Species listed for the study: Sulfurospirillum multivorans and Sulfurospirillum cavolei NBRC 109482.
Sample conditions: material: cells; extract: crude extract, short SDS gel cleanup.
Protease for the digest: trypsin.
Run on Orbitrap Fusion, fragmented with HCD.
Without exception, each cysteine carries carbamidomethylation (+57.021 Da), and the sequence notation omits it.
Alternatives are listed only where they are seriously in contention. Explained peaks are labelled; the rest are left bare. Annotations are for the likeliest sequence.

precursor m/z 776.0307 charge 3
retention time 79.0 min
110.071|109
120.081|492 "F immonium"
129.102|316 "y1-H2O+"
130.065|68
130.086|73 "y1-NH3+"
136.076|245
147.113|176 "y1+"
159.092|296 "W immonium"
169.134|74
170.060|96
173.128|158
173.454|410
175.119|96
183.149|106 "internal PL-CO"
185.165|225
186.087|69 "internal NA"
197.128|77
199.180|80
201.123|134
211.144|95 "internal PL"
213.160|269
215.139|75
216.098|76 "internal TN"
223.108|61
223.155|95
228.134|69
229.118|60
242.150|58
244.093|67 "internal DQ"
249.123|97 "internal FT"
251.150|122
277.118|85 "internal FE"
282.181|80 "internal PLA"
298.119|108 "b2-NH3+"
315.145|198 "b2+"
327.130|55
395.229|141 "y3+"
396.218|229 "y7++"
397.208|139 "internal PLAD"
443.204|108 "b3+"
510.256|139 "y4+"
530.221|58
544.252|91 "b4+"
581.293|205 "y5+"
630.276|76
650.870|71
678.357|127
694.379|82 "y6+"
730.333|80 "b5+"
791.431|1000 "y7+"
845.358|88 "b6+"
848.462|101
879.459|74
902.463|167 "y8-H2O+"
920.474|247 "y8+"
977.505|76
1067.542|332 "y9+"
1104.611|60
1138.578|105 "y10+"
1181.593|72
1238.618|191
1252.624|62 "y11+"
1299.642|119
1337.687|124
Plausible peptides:
1. WQQTWDQTNAFEPLADFTK, probability 0.99
PTMs: none; Backbone bonds with an ion: 15 of 18; From protein: Leucine--tRNA ligase (leuS, A0AA86E033); Protein positions: 12-30; Taxon: Sulfurospirillum multivorans; Measured neutral mass: 2325.070 Da